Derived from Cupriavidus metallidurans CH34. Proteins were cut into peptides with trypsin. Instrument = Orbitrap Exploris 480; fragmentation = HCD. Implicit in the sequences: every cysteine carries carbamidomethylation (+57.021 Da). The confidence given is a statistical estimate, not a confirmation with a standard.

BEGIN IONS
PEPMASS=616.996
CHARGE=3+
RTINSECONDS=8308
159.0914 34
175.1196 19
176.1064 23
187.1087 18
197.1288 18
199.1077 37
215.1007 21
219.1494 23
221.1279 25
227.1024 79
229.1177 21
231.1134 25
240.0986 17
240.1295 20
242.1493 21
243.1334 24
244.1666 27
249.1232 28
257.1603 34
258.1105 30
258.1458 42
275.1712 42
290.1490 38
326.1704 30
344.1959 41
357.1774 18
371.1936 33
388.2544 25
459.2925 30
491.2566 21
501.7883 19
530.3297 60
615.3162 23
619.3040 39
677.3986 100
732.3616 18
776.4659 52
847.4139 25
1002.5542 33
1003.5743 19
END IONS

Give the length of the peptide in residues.
It contains 16 residues.

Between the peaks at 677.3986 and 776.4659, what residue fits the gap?
The difference is 99.0673, which corresponds to valine (V), residue mass 99.0684.

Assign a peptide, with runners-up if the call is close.
FTIEQIDPEVFAAIQK
Probability: 0.99

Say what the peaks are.
199.1077 internal-PE-28
221.1279 a2
227.1024 internal-PE
229.1177 internal-ID
231.1134 b2-18
240.0986 internal-EQ-18
242.1493 internal-QI
243.1334 internal-IE
249.1232 b2
257.1603 y2-18
258.1105 internal-EQ
258.1458 y2-17
275.1712 y2
290.1490 internal-FAA
326.1704 internal-IDP
344.1959 b3-18
357.1774 internal-QID
371.1936 internal-IEQ
388.2544 y3
459.2925 y4
501.7883 y9(2+)
530.3297 y5
615.3162 internal-PEVFAA
619.3040 b5
677.3986 y6
776.4659 y7
847.4139 b7
1002.5542 y9

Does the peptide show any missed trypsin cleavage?
None were missed.

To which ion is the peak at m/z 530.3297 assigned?
m/z 530.3297 is assigned as y5, that is, the last 5 residues (AAIQK), charge 1+.

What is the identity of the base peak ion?
The signal at m/z 677.3986 is annotated y6: the last 6 residues (FAAIQK), charge 1+.